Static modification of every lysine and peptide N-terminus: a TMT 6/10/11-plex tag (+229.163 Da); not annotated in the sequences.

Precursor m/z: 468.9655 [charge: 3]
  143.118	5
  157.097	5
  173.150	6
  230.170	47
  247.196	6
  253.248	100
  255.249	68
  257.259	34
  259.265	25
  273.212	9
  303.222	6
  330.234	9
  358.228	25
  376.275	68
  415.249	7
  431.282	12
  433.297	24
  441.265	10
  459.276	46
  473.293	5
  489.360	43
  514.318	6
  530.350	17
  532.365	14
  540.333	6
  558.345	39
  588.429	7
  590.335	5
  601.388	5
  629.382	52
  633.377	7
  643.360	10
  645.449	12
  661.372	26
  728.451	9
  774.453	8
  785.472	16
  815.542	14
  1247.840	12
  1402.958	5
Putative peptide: VGSSTLVVGK
Estimated probability: 0.99
Close rivals: none
Elemental formula: C57[13C]8H115N13[15N]2O18
Precursor mass error: -0.5 ppm
Intensity explained: 25%
Protein match: Protein EXORDIUM-like 2 (KIW84_072514, A0A9D4ZV85)
Measured neutral mass: 1403.875 Da
Assigned peaks:
- 230.17: cleaved tag
- 376.28: y1
- 433.30: y2
- 473.29: b3
- 532.37: y3
- 633.38: a5
- 643.36: b5-H2O
- 661.37: b5
- 774.45: b6

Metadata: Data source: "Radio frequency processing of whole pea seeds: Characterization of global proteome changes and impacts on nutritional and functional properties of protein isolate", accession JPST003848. Source species: Lathyrus oleraceus subsp. oleraceus. The sample: material: seed protein isolate. Protein cleavage by trypsin. Data acquired on Q Exactive.